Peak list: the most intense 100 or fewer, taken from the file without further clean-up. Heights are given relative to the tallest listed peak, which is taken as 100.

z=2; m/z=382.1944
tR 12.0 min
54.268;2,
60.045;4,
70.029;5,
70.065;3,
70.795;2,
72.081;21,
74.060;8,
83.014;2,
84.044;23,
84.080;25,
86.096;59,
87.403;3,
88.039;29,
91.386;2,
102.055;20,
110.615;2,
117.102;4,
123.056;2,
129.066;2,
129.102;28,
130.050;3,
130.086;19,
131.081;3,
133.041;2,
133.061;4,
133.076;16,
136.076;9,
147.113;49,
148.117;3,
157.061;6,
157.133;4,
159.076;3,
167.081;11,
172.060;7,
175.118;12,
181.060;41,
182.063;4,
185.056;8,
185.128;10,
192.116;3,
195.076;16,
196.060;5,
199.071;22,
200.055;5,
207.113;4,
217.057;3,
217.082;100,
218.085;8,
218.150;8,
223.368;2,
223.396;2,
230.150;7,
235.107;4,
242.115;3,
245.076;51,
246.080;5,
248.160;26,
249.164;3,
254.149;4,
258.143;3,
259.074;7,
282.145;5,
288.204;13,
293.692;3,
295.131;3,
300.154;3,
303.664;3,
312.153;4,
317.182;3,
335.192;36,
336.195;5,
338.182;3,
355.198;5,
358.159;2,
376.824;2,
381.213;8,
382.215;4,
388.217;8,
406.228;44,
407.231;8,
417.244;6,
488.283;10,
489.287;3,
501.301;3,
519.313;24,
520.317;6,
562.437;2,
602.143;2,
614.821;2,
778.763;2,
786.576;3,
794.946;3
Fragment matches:
- 60.045: immonium S
- 74.060: immonium T
- 84.044: immonium E-H2O
- 84.080: immonium K-NH3
- 86.096: immonium L/I
- 88.039: a1
- 102.055: immonium E
- 129.102: y1-H2O
- 130.086: y1-NH3
- 131.081: internal AS-CO
- 147.113: y1
- 148.117: y1 iso1
- 157.133: internal LA-CO
- 159.076: internal AS
- 185.128: internal LA
- 217.082: a2
- 218.085: a2 iso1
- 230.150: y2-H2O
- 245.076: b2
- 246.080: b2 iso1
- 248.160: y2
- 249.164: y2 iso1
- 317.182: y3-H2O
- 335.192: y3
- 336.195: y3 iso1
- 358.159: b3
- 388.217: y4-H2O
- 406.228: y4
- 407.231: y4 iso1
- 501.301: y5-H2O
- 519.313: y5
- 520.317: y5 iso1
Best candidate: DELASTK 99%
Theoretical neutral mass: 762.3759 Da
Error: -2.2 ppm
Bond coverage: 5 of 6
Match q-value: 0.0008
From protein: B-cell receptor-associated protein 31 (BCAP31, P51572)
Order taken from the database: D1-E2

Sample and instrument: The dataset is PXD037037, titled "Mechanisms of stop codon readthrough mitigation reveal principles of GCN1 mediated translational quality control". Species listed for the study: Caenorhabditis elegans and Homo sapiens. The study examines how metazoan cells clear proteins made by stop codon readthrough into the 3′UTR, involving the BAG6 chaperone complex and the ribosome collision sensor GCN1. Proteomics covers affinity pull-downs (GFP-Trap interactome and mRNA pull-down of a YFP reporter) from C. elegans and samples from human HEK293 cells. The peptides result from digestion with trypsin. How were the spectra acquired? On Q Exactive HF, using HCD.